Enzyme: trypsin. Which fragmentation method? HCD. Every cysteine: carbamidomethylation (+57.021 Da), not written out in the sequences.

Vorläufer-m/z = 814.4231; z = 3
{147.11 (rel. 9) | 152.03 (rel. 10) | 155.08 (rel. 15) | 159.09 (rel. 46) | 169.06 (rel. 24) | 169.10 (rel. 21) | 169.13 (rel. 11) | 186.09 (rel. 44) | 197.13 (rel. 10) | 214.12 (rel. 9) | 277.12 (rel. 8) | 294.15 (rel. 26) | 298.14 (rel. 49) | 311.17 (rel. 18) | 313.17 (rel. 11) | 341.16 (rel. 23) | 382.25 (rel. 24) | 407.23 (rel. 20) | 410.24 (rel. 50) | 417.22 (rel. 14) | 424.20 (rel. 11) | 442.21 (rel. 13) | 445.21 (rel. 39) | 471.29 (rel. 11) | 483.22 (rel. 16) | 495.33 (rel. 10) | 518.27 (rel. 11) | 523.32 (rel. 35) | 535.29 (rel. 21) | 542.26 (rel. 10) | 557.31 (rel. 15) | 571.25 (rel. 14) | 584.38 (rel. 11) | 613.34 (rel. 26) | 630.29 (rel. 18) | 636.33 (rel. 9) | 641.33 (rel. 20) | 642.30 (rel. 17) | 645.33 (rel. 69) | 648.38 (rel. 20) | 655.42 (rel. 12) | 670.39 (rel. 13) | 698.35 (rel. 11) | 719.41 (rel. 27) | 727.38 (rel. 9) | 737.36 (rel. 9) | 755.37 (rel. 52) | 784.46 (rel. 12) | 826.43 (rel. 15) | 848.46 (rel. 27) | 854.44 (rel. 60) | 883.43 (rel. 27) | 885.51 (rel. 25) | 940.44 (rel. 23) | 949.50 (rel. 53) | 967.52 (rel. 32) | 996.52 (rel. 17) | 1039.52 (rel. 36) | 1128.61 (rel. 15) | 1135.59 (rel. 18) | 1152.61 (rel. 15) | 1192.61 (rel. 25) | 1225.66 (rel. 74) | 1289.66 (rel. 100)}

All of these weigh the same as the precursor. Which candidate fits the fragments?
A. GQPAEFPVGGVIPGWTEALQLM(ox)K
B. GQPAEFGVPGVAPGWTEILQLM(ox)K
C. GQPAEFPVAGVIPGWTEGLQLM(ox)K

Answer: A (GQPAEFPVGGVIPGWTEALQLM(ox)K). The b and y ions that match come to 19 for A, 13 for B and 10 for C.

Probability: 0.99
Interpreted peaks: 147.11: y1, 155.08: internal-PG, 159.09: imm. W, 169.06: b2-NH3, 169.10: internal-PA, 169.13: internal-PV-CO, 186.09: b2, 197.13: internal-PV, 214.12: internal-VGG, 277.12: y2-NH3, 294.15: y2, 298.14: internal-PAE, 311.17: internal-PVGG, 341.16: internal-PGW, 407.23: y3, 410.24: internal-PVGGV, 442.21: internal-PGWT, 445.21: internal-PAEF, 471.29: y4-CH4SO, 483.22: b5, 518.27: y4-NH3, 523.32: internal-PVGGVI, 535.29: y4, 542.26: internal-PAEFP, 571.25: internal-PGWTE, 584.38: y5-CH4SO, 613.34: y11-CH4SO 2+, 630.29: b6, 636.33: y11-H2O 2+, 641.33: internal-PAEFPV, 645.33: y11 2+, 648.38: y5, 655.42: y6-CH4SO, 719.41: y6, 784.46: y7-CH4SO, 848.46: y7, 883.43: b9, 885.51: y8-CH4SO, 940.44: b10, 949.50: y8, 1039.52: b11, 1128.61: y10-CH4SO, 1135.59: y9, 1152.61: b12, 1192.61: y10, 1225.66: y11-CH4SO, 1289.66: y11